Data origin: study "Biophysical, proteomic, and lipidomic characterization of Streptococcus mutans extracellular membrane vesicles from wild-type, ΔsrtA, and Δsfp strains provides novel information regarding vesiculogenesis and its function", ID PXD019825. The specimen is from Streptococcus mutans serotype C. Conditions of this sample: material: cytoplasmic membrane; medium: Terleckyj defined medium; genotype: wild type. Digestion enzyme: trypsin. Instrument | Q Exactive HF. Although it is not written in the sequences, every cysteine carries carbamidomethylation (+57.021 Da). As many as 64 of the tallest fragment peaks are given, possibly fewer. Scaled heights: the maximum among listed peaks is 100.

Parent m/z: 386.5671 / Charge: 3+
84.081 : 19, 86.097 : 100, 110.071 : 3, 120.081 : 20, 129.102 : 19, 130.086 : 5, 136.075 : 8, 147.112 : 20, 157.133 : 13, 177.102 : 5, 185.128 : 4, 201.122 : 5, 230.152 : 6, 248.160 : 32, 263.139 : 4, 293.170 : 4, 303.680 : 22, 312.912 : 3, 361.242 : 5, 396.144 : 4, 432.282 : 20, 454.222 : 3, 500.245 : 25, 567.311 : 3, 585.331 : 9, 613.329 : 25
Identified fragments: 147.112 -> y1, 248.160 -> y2, 361.242 -> y3, 432.282 -> y4, 500.245 -> b4, 613.329 -> b5, 129.102 -> y1-H2O, 130.086 -> y1-NH3, 230.152 -> y2-H2O, 201.122 -> a2, 585.331 -> a5, 157.133 -> internal-IA-CO, 185.128 -> internal-IA, 84.081 -> imm. K-NH3, 86.097 -> imm. L/I
Candidate: DIRDLIAITK
Conf.: very high, 99%
Elemental formula: C51H92N14O16
Monoisotopic mass: 1156.6816 Da
Explained intensity: 79%
Backbone bonds with an ion: 6 of 9
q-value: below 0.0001
From protein: UvrABC system protein B (uvrB, Q8CWX7)
Position in protein: 596-605
Protein's organism: Streptococcus mutans
Order not fixed by the main ion series: D1-D4